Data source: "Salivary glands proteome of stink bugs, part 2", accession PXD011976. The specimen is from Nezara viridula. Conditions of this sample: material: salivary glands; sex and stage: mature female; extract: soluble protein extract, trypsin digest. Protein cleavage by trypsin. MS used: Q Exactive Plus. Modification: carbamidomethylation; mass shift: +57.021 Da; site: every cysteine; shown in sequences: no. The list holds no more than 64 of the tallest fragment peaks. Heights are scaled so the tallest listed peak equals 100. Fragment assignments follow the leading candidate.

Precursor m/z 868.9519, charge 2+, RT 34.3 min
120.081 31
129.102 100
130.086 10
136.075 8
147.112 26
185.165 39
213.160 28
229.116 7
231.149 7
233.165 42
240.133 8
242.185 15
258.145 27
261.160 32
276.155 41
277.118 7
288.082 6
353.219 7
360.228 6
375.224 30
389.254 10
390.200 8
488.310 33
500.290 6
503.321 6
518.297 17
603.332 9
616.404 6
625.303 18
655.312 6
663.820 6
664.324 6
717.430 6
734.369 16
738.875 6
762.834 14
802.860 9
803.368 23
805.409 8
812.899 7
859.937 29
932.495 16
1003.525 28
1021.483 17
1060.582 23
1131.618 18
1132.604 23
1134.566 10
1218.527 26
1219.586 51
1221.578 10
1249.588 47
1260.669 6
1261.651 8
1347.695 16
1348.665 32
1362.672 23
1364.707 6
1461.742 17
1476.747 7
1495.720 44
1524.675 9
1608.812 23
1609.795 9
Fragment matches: {"y1 +K": 147.11, "y2 +E": 276.16, "y3 +V": 375.22, "y4 +I": 488.31, "y5 +D": 603.33, "y8 +SEI": 932.50, "y9 +A": 1003.53, "y11 +SE": 1219.59, "y12 +E": 1348.67, "y13 +F": 1495.72, "y14 +L": 1608.81, "b2 +KL": 242.19, "b3 +F": 389.25, "b4 +E": 518.30, "b6 +SE": 734.37, "b7 +A": 805.41, "b9 +SE": 1021.48, "b10 +I": 1134.57, "b11 +D": 1249.59, "b11^2+": 625.30, "b12 +I": 1362.67, "b13 +V": 1461.74, "y1-H2O": 129.10, "y1-NH3": 130.09, "y2-H2O": 258.15, "b4-H2O": 500.29, "precursor-H2O^2+": 859.94, "int(IV-CO)": 185.17, "int(IV)": 213.16, "int(ID)": 229.12, "int(LF-CO)": 233.17, "int(LF)": 261.16, "int(FE)": 277.12, "int(LFE)": 390.20, "imm(F)": 120.08}
Peptide: KLFESEASEIDIVEK (confident, 99%)
Monoisotopic mass: 1735.8880 Da
Explained intensity: 75%
Source protein: Neuropeptide (NEZAVI_LOCUS15863, A0A9P0HVU8)
Taxon: Nezara viridula
Order not shown by the fragments: S5-E6, S8-E9